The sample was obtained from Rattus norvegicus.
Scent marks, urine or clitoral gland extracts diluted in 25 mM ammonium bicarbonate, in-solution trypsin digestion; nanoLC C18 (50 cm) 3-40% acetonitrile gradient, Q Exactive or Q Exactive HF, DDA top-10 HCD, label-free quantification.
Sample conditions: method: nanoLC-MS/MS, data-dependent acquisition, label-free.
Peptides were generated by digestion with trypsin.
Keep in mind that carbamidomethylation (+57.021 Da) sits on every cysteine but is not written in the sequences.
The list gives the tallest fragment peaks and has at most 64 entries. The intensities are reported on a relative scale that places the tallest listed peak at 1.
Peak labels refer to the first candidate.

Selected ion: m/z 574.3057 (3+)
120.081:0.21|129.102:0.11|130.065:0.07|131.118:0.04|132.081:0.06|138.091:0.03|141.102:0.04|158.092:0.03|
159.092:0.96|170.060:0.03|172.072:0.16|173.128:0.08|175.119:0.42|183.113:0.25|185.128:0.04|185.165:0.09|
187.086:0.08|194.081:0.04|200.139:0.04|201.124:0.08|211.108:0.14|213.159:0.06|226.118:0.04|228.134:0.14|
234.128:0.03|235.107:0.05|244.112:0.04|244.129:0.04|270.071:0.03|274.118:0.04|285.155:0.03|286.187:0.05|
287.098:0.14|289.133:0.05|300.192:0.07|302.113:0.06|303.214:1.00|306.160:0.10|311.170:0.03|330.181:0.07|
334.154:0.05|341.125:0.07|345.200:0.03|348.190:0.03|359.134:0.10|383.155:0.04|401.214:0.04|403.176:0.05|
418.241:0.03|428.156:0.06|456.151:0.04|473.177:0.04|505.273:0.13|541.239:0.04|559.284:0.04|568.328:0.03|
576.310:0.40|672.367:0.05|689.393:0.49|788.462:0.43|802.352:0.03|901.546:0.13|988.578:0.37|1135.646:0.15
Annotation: {"y1 +R": 175.119, "y2 +K": 303.214, "y3 +D": 418.241, "y4 +S": 505.273, "y5 +A": 576.310, "y6 +L": 689.393, "y6(2+)": 345.200, "y7 +V": 788.462, "y8 +I": 901.546, "y9 +S": 988.578, "y10 +F": 1135.646, "y10(2+)": 568.328, "b2 +LN": 228.134, "b3 +G": 285.155, "y1-NH3": 158.092, "y2-NH3": 286.187, "y3-NH3": 401.214, "y5-NH3": 559.284, "y6-NH3": 672.367, "b2-NH3": 211.108, "b4-NH3": 383.155, "b7-H2O": 802.352, "a2": 200.139, "int NG": 172.072, "int SI-CO": 173.128, "int SI-H2O": 183.113, "int LA": 185.128, "int IV-CO": 185.165, "int SI": 201.124, "int IV": 213.159, "int FS": 235.107, "int DK": 244.129, "int DW-CO": 274.118, "int NGD": 287.098, "int SIV": 300.192, "int DW": 302.113, "int WF-CO": 306.160, "int FSI-H2O": 330.181, "int WF": 334.154, "int FSI": 348.190, "int GDW": 359.134, "int NGDW": 473.177, "imm. F": 120.081, "imm. W": 159.092}
Peptide call: LNGDWFSIVLASDKR
Confidence: 99%
Alternative assignments: none
Modifications: none
Theoretical neutral mass: 1719.8944 Da
Explained intensity: 87%
Observed mass: 1719.895 Da
Stretches of unproven order: L1-N2, D4-W5